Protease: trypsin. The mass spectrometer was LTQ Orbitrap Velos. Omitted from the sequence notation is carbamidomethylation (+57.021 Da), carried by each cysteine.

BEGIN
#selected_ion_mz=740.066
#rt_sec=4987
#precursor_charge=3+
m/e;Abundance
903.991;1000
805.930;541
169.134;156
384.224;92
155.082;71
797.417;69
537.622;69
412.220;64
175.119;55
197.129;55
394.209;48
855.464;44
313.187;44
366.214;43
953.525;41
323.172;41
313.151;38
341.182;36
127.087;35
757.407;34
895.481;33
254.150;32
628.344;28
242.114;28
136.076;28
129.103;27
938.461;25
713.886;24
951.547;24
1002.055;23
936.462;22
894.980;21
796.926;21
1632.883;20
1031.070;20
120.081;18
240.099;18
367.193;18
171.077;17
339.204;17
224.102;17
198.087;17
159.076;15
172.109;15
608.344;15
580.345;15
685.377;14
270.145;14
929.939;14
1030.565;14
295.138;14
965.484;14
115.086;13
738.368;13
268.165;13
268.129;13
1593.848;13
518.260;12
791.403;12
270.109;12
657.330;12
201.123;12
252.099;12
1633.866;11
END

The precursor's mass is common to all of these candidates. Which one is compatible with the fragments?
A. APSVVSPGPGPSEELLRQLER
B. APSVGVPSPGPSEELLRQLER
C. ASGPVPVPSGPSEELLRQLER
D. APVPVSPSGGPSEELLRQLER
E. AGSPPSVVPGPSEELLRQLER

C, i.e. ASGPVPVPSGPSEELLRQLER. Matching b and y ions: 3 for A, 7 for B, 14 for C, 4 for D and 6 for E.

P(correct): 99%
Ions assigned: 903.991 = y16 2+ | 805.930 = y14 2+ | 169.134 = internal-PV-CO | 384.224 = a5 | 155.082 = internal-GP | 797.417 = y14-NH3 2+ | 412.220 = b5 | 175.119 = y1 | 197.129 = internal-PV | 394.209 = b5-H2O | 855.464 = y15 2+ | 953.525 = y17 2+ | 313.151 = b4 | 341.182 = internal-SGPV | 127.087 = internal-GP-CO | 757.407 = y13 2+ | 895.481 = y16-NH3 2+ | 254.150 = internal-GPV | 242.114 = internal-SGP | 713.886 = y12 2+ | 1002.055 = y18 2+ | 894.980 = y16-H2O 2+ | 796.926 = y14-H2O 2+ | 1031.070 = y19 2+ M+1 | 224.102 = internal-SGP-H2O | 198.087 = b3-H2O | 159.076 = b2 | 608.344 = b7 | 580.345 = a7 | 685.377 = y11 2+ | 1030.565 = y19 2+ | 295.138 = b4-H2O